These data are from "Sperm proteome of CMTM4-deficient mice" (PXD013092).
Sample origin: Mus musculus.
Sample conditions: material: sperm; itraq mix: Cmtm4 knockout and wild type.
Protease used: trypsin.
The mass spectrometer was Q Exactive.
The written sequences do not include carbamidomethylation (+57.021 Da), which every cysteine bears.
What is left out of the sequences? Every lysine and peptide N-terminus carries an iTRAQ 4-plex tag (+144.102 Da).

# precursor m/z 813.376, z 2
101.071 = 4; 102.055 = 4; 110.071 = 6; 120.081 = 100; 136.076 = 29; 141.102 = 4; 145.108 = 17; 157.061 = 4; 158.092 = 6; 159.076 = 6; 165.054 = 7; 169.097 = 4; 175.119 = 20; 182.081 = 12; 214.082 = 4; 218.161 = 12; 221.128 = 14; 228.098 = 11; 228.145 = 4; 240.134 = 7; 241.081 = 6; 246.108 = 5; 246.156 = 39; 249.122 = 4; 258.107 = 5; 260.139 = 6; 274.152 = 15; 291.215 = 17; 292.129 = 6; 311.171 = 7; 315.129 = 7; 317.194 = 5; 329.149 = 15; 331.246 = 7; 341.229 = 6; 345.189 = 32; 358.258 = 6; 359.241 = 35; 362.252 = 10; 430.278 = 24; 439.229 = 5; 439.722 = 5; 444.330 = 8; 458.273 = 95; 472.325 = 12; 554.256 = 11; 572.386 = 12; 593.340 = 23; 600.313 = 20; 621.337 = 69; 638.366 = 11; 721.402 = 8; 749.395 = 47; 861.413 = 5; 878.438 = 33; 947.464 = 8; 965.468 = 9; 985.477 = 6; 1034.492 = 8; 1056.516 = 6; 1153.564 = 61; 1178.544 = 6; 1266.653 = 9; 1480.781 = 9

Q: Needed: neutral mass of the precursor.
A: In daltons, 1624.737, from (m/z − 1.00728) × 2.

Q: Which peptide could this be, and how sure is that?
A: EALYQESSSGTFY - firm

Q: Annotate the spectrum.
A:
120.081  imm F
458.273  b3
621.337  b4
749.395  b5
246.156  a1
878.438  b6
345.189  b2
136.076  imm Y
430.278  a3
593.340  a4
145.108  whole tag
329.149  y2
274.152  b1
221.128  int(TF-CO)
182.081  y1
228.098  int(SGT-H2O)
965.468  b7
947.464  b7-H2O
1034.492  b8-H2O
721.402  a5
159.076  int(GT)
292.129  int(YQ)
1178.544  b10-H2O
258.107  int(QE)
246.108  int(SGT)
861.413  b6-NH3
317.194  a2
249.122  int(TF)
102.055  imm E
101.071  imm Q

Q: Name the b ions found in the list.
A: b1, b2, b3, b4, b5, b6 and b7.

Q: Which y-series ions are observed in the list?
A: y1 and y2.

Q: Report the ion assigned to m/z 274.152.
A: The peak at m/z 274.152 comes from b1, that is, the first residue (E), charge 1+.